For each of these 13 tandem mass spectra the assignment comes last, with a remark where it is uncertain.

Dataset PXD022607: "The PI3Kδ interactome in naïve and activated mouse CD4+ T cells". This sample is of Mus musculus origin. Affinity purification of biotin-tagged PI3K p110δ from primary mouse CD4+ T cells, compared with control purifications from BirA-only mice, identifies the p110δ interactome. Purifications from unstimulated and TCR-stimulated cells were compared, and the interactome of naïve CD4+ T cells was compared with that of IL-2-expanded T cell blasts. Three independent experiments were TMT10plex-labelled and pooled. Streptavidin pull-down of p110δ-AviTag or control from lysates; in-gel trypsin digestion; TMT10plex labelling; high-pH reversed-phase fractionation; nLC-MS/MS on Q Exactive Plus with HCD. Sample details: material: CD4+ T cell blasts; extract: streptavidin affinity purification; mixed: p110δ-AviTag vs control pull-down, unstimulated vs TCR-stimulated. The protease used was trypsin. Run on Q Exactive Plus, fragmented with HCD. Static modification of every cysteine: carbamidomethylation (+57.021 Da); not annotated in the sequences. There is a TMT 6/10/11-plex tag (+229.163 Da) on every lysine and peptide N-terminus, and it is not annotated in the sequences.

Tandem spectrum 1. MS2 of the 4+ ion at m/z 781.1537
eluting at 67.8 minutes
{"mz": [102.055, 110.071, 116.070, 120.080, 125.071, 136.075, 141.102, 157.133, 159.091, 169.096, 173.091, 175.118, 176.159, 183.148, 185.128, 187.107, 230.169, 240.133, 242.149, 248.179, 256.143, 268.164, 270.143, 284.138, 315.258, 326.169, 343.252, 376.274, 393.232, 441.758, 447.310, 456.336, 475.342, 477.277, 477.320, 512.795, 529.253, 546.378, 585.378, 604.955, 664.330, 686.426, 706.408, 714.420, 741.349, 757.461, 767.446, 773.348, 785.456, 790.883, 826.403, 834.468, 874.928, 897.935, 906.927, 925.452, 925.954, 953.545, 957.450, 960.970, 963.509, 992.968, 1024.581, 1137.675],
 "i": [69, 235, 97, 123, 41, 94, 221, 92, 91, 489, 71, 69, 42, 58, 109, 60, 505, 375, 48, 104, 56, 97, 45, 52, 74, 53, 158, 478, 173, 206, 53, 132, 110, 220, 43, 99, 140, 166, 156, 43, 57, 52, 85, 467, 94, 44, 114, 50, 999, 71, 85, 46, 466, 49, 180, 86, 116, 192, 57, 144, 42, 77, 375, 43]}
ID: IIEEAPAAIATPAVFEHM(+15.99)EQCAVK with a sodium ion in place of a proton (+21.982 Da); the site is not settled (85%) / something unlisted (15%)
Protein match: Acetyl-CoA carboxylase 1 (Acaca, Q5SWU9)
Matched peaks:
  785.456 b5
  230.169 whole tag
  169.096 internal AP
  376.274 y1
  714.420 b4
  874.928 y13-CH4SO^2
  240.133 internal APA
  1024.581 b8
  110.071 imm H
  141.102 internal AP-CO
  953.545 b7
  906.927 y13^2
  546.378 y3
  343.252 b1
  585.378 b3
  960.970 y15-CH4SO^2
  456.336 b2
  120.080 imm F
  925.954 y14-CH4SO^2 M+1
  767.446 b5-H2O
  475.342 y2
  185.128 internal AI
  268.164 internal PAV
  741.349 y10-CH4SO^2
  157.133 internal AI-CO
  925.452 y14-CH4SO^2
  706.408 y4
  992.968 y15^2
  315.258 a1
  173.091 internal AT
  102.055 imm E
  957.450 y14^2
  686.426 a4
  773.348 y10^2
  834.468 y5
  270.143 internal ATP
  757.461 a5
  1137.675 b9
  604.955 y13^3
  963.509 y6

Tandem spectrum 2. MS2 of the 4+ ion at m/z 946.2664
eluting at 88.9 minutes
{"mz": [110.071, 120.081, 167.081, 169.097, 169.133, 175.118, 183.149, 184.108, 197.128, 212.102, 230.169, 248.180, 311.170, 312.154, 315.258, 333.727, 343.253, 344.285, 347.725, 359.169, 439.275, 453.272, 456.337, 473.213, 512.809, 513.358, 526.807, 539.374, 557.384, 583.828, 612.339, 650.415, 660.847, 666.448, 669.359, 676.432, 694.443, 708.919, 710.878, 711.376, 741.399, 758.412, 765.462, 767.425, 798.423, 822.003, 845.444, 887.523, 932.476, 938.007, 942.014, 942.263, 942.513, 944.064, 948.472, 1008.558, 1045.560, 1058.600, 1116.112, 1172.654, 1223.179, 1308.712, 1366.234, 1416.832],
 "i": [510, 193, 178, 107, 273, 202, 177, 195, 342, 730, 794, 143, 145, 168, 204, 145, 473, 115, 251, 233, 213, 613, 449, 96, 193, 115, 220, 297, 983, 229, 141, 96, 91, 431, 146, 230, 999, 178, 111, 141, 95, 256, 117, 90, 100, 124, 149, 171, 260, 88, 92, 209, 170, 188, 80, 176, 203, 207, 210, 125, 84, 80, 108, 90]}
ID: unassigned

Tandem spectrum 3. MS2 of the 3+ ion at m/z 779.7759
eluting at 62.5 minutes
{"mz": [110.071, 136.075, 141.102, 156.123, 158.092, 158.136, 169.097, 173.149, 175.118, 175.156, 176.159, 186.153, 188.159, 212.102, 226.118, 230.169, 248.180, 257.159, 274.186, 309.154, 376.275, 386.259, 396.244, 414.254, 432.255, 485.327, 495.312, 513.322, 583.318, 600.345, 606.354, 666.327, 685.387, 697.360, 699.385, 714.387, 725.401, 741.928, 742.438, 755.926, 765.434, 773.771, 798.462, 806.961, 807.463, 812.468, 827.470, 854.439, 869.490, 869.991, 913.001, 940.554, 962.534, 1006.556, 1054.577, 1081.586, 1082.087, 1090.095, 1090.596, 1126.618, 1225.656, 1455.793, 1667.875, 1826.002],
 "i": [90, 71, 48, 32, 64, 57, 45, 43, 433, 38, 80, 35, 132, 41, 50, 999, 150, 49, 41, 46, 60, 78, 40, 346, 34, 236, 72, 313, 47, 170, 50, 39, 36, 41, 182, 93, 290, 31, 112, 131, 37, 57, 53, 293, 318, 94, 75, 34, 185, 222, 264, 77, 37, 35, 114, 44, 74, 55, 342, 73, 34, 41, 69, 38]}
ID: PSVPDEKGELLNPAGTVR (99%)
Mass error: -2.0 ppm
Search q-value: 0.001
Matched peaks:
  230.169 whole tag
  175.118 y1
  414.254 b2
  807.463 y13^2 M+1
  513.322 b3
  806.961 y13^2
  725.401 b5
  913.001 y15^2
  485.327 a3
  869.991 b12^2 M+1
  869.490 b12^2
  699.385 b9^2
  600.345 y6
  755.926 b10^2
  742.438 y12^2
  812.468 b11^2
  714.387 y7
  386.259 a2
  940.554 y9
  827.470 y8
  1126.618 y11
  495.312 b3-H2O
  158.092 y1-NH3
  773.771 parent-H2O^3
  606.354 b7^2
  226.118 internal PAG
  257.159 y2-NH3
  141.102 internal PA-CO
  583.318 y6-NH3
  169.097 internal PA
  274.186 y2
  697.360 y7-NH3
  212.102 internal NP
  396.244 b2-H2O
  962.534 y16^2
  854.439 b6
  432.255 y4

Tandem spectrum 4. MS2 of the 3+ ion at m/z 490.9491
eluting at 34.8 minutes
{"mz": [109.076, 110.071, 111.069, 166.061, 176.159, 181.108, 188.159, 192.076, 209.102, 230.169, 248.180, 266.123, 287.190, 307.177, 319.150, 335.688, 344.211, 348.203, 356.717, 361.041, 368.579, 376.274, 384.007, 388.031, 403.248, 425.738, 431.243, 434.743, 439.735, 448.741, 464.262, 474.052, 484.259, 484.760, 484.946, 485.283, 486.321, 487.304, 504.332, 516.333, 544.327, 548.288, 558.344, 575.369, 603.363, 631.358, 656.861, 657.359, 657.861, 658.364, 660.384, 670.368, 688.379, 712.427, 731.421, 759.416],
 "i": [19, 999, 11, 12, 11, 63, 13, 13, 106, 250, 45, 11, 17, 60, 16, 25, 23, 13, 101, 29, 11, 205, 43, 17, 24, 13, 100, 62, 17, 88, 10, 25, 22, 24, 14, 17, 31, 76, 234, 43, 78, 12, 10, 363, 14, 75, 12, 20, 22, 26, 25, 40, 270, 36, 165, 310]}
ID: GGSLSGAHAQK (99%)
Mass error: -6.9 ppm
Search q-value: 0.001
Protein match: Propionyl-CoA carboxylase beta chain, mitochondrial (Pccb, Q99MN9)
Matched peaks:
  110.071 imm H
  575.369 y3
  759.416 b7
  688.379 b6
  230.169 whole tag
  504.332 y2
  376.274 y1
  731.421 a7
  209.102 internal AH
  356.717 y4^2
  431.243 b3
  448.741 b8^2
  544.327 b4
  487.304 y2-NH3
  631.358 b5
  181.108 internal AH-CO
  516.333 a4
  670.368 b6-H2O
  712.427 y4
  486.321 y2-H2O
  660.384 a6
  484.760 b9^2 M+1
  403.248 a3
  344.211 b2
  484.259 b9^2
  485.283 parent-H2O^3 M+1
  287.190 b1
  439.735 b8-H2O^2
  484.946 parent-H2O^3
  603.363 a5
  348.203 y4-NH3^2
  548.288 b10^2
  266.123 internal GAH
  464.262 y7^2
  558.344 y3-NH3

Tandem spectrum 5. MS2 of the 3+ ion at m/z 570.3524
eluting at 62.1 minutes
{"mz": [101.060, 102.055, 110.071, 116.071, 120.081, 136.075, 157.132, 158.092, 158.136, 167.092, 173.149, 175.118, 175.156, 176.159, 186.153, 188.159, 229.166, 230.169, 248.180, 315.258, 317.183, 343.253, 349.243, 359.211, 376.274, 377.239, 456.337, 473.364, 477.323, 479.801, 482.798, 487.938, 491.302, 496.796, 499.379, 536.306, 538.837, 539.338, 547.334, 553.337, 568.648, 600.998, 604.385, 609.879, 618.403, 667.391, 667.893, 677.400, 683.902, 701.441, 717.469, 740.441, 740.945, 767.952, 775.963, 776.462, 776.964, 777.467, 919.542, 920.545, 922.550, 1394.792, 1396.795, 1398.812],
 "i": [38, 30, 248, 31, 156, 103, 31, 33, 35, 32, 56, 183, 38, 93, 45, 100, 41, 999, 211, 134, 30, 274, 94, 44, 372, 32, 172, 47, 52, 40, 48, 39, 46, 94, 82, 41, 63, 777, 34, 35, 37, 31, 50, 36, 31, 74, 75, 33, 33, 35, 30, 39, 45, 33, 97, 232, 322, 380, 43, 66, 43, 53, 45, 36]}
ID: LM(+31.99)KEILDK (90%)
Mass error: -3.5 ppm
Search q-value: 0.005
Protein match: Heat shock protein HSP 90-beta (Hsp90ab1, P11499)
Matched peaks:
  230.169 whole tag
  376.274 y1
  343.253 b1
  315.258 a1
  496.796 b4^2
  667.893 b7^2 M+1
  667.391 b7^2
  604.385 y3
  491.302 y2
  609.879 b6^2
  553.337 b5^2
  683.902 y7^2
  102.055 imm E
  717.469 y4

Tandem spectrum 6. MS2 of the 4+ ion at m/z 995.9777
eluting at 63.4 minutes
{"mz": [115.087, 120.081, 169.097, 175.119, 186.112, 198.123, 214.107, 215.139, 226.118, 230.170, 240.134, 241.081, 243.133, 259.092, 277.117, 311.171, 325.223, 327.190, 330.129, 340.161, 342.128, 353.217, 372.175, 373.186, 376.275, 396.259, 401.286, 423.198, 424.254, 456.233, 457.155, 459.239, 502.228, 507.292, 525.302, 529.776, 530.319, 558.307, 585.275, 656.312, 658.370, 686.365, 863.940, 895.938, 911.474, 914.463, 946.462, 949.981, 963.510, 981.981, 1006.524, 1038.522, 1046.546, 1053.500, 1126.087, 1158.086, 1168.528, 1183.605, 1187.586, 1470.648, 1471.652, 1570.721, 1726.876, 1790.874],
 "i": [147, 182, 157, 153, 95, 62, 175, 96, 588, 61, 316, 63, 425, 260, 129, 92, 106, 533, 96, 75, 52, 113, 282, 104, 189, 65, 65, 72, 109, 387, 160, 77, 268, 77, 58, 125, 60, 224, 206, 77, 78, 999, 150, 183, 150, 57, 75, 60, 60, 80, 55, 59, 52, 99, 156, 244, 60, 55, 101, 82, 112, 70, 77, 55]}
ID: DGGVQPQFEIVPEDDPQNTIVGSSADACYEELLR picked at isotope +3 (85%) / something unlisted (15%)
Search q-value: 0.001
Protein match: Transforming growth factor beta regulator 1 (Tbrg1, Q3UB74)
Matched peaks:
  686.365 b5
  372.175 internal EEL
  502.228 internal PQFE
  558.307 b4
  120.081 imm F
  457.155 internal PEDD
  175.119 y1
  911.474 b7
  1471.652 y13 M+1
  373.186 internal PQF
  1187.586 b9
  1053.500 y8
  1470.648 y13
  658.370 a5
  459.239 b3
  340.161 internal PQN
  401.286 y3
  230.170 whole tag
  1168.528 y9
  342.128 internal PED

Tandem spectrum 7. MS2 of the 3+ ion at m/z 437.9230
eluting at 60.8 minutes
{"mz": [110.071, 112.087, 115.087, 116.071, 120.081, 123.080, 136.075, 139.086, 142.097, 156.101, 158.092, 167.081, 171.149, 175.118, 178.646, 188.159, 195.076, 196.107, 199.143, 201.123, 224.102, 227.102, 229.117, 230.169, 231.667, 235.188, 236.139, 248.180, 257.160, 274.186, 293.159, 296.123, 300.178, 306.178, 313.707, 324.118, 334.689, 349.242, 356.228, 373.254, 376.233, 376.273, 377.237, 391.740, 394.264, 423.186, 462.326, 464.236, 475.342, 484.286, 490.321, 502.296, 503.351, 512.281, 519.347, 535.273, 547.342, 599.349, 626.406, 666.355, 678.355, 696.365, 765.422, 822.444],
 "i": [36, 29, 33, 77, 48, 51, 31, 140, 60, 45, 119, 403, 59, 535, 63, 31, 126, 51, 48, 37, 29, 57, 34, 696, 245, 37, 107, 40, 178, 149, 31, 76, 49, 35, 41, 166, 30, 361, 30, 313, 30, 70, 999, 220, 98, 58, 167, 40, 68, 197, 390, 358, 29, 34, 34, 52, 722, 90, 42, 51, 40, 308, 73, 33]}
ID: FIGPS(-18.01)PEVVR (90%)
Mass error: -5.9 ppm
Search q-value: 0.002
Matched peaks:
  377.237 b1
  547.342 b3
  230.169 whole tag
  175.118 y1
  167.081 internal PS(-18.01)
  490.321 b2
  349.242 a1
  502.296 y4
  373.254 y3
  484.286 y4-H2O
  257.160 y2-NH3
  462.326 a2
  274.186 y2
  139.086 internal PS(-18.01)-CO
  158.092 y1-NH3
  599.349 y5
  296.123 internal S(-18.01)PE
  765.422 y7
  171.149 internal VV-CO
  227.102 internal PE
  300.178 y5^2
  120.081 imm F
  199.143 internal VV
  201.123 internal EV-CO
  229.117 internal EV
  519.347 a3
  822.444 y8
  356.228 y3-NH3
  334.689 y6^2
  112.087 imm R-NH3
  224.102 internal GPS(-18.01)

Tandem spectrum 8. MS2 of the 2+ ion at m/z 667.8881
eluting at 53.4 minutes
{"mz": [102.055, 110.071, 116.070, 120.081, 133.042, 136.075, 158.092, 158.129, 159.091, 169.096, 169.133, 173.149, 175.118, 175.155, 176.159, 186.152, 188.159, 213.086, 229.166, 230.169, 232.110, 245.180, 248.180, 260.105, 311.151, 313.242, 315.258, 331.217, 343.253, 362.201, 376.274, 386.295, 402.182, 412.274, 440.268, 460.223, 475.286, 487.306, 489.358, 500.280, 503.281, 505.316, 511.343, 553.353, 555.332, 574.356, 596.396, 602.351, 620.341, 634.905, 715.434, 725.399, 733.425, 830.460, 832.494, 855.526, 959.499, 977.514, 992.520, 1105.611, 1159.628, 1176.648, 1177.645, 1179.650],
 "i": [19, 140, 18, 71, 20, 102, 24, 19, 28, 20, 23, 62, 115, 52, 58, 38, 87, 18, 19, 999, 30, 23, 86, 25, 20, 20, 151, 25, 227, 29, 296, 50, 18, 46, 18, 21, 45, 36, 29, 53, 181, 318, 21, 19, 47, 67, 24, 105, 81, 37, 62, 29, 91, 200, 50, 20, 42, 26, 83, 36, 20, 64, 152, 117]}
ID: SWVIDQ(+0.98)K (99%)
Mass error: -2.3 ppm
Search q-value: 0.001
Protein match: Obg-like ATPase 1 (Ola1, Q9CZ30)
Matched peaks:
  230.169 whole tag
  505.316 y2
  376.274 y1
  830.460 b5
  503.281 b2
  602.351 b3
  733.425 y4
  620.341 y3
  574.356 a3
  715.434 b4
  832.494 y5
  475.286 a2
  959.499 b6
  487.306 y2-H2O
  159.091 imm W

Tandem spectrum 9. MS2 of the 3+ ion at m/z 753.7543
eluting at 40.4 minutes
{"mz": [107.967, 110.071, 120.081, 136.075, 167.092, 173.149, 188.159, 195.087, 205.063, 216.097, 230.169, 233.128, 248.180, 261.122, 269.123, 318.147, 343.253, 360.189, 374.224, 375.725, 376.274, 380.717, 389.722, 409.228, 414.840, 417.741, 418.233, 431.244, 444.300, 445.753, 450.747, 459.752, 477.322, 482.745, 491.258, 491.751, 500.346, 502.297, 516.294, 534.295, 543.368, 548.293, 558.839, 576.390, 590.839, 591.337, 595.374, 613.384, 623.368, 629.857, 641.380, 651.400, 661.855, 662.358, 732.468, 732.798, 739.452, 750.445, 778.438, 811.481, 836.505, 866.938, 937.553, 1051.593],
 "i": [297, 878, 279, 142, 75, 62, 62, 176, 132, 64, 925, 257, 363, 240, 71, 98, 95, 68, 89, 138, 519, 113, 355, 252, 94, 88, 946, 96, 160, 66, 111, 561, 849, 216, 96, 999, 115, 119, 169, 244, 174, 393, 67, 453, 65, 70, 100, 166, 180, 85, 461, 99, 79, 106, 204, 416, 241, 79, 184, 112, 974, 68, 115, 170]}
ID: unidentified

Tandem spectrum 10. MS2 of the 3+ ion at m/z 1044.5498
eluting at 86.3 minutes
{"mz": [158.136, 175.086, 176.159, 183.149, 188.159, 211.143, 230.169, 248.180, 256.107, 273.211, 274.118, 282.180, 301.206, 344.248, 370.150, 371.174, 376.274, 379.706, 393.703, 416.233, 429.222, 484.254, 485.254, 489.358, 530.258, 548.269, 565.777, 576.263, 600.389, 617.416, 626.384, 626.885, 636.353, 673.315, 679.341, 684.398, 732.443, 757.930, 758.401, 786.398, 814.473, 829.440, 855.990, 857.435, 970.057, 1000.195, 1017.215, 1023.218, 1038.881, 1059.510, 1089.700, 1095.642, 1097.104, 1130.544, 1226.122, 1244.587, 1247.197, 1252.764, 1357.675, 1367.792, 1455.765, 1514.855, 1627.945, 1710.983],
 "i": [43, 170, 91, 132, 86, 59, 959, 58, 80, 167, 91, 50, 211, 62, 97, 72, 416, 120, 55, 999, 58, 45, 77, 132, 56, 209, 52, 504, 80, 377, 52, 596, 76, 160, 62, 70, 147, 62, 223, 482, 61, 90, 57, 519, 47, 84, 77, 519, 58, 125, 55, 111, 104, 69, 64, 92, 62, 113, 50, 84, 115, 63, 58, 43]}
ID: ADCPIAW(+15.99)ANLM(+15.99)LFDYKDQLK (90%)
Mass error: -5.2 ppm
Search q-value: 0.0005
Matched peaks:
  416.233 b2
  230.169 whole tag
  626.885 y6^2
  857.435 b6
  1023.218 parent-CH4SO^3
  576.263 b3
  786.398 b5
  376.274 y1
  617.416 y3
  758.401 a5
  301.206 b1
  548.269 a3
  273.211 a1
  673.315 b4
  732.443 y4
  183.149 internal PI-CO
  489.358 y2
  1059.510 b7
  1252.764 y6
  1244.587 b9
  274.118 internal AW(+15.99)
  829.440 a6
  1367.792 y7
  600.389 y3-NH3
  636.353 internal DYK
  371.174 internal CPI
  684.398 y7^2
  1130.544 b8
  1514.855 y8
  757.930 y8^2
  814.473 y9^2
  211.143 internal PI
  1038.881 parent-NH3^3
  1627.945 y9
  1089.700 y5
  282.180 internal PIA
  1357.675 b10
  484.254 internal PIAW(+15.99)
  1710.983 y10-CH4SO

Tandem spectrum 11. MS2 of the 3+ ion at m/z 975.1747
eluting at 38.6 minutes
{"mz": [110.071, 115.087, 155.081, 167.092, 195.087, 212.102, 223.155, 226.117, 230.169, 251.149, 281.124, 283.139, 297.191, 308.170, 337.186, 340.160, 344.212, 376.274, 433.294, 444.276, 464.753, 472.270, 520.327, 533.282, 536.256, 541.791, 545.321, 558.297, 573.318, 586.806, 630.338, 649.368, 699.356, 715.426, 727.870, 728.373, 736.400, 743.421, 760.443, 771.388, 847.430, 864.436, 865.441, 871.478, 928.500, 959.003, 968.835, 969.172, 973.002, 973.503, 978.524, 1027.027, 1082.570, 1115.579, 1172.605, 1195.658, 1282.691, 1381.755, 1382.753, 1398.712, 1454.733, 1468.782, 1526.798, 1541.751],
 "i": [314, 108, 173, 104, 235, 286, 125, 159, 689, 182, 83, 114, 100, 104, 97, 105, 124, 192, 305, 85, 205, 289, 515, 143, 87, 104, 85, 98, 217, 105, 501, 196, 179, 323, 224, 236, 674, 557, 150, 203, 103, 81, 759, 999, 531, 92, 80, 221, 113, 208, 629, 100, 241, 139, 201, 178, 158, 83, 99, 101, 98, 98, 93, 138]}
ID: GGQTGLQGPGLSVSGPQGHLESESGK picked at isotope +1 (90%)
Protein match: AHNAK nucleoprotein (Ahnak, E9Q616)
Matched peaks:
  871.478 b7
  865.441 y6
  230.169 whole tag
  736.400 y5
  978.524 y7
  743.421 b6
  928.500 b8
  520.327 y3
  630.338 b5
  715.426 a6
  110.071 imm H
  433.294 y2
  472.270 b3
  212.102 internal GPG
  1082.570 b10
  728.373 y12^2 M+1
  195.087 internal GH
  727.870 y12^2
  969.172 parent-NH3^3
  573.318 b4
  973.503 b19^2 M+1
  771.388 y13^2
  1172.605 y9
  649.368 y4
  376.274 y1
  251.149 internal HL
  699.356 y11^2
  1195.658 b11
  155.081 internal GP
  226.117 internal PQ
  1282.691 b12
  533.282 internal PQGHL
  1115.579 y8
  223.155 internal HL-CO
  344.212 b2
  283.139 internal QGP
  973.002 b19^2
  586.806 y9^2
  340.160 internal QGPG
  308.170 internal GHL
  167.092 internal GH-CO
  847.430 y6-H2O
  1382.753 b13 M+1
  1454.733 y12
  558.297 y8^2
  1468.782 b14
  444.276 a3
  545.321 a4
  1381.755 b13
  864.436 y15^2
  968.835 parent-H2O^3

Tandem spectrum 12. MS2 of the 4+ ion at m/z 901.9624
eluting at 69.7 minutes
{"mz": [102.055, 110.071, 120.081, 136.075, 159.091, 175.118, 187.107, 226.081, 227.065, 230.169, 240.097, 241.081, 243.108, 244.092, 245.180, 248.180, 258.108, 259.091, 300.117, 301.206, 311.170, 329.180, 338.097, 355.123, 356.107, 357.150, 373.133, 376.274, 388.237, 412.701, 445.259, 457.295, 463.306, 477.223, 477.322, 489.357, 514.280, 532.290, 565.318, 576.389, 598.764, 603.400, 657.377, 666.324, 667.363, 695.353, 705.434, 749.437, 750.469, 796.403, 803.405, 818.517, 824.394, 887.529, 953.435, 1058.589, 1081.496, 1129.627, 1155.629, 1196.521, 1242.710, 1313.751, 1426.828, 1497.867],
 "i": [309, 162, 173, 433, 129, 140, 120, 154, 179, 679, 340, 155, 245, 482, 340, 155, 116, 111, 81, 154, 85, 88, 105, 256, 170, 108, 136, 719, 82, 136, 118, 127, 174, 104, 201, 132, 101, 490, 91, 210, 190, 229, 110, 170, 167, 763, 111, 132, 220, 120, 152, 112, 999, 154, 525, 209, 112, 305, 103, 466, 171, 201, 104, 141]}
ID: ASGSYEEQDVAN(+0.98)GINQNVALAIAGNHFNLK picked at isotope +1 (65%) / ASGSYEEQDVANGIN(+0.98)QNVALAIAGNHFNLK picked at isotope +1 (10%) / ASGSYEEQDVANGINQN(+0.98)VALAIAGNHFNLK picked at isotope +1 (10%) / something unlisted (15%)
Protein match: Dedicator of cytokinesis protein 8 (Dock8, Q8C147)
Matched peaks for the first candidate:
  824.394 b6
  695.353 b5
  376.274 y1
  230.169 whole tag
  953.435 b7
  532.290 b4
  244.092 internal QD
  1196.521 b9
  136.075 imm Y
  240.097 internal EQ-H2O
  245.180 y2^2
  102.055 imm E
  1129.627 y8
  355.123 internal EQD-H2O
  243.108 internal NQ
  603.400 y3
  750.469 y4
  1058.589 y7
  1313.751 y10
  120.081 imm F
  1242.710 y9
  667.363 a5
  110.071 imm H
  241.081 internal EE-H2O
  301.206 b1
  887.529 y5
  1497.867 y12
  373.133 internal EQD
  749.437 y12^2
  489.357 y2
  796.403 a6
  445.259 b3
  258.108 internal EQ
  1081.496 b8
  259.091 internal EE
  657.377 y10^2
  357.150 internal NQN
  1426.828 y11
  514.280 b4-H2O
  565.318 y8^2
  388.237 b2

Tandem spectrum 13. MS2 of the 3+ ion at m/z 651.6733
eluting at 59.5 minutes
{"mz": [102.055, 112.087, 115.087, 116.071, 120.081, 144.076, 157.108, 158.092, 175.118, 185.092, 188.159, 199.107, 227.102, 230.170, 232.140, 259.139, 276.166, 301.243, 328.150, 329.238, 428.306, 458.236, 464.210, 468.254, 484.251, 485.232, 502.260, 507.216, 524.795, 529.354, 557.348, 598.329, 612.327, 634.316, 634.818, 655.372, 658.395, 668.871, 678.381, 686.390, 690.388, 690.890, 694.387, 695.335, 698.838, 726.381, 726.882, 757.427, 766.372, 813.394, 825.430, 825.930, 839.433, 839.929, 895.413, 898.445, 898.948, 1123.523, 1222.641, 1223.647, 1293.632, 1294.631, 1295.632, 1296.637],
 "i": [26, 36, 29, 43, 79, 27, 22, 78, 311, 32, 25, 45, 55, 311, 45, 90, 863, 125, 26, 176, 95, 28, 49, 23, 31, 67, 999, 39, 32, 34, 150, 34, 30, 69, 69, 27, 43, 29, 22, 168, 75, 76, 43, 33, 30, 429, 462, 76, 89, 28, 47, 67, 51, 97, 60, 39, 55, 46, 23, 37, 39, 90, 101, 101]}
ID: not identified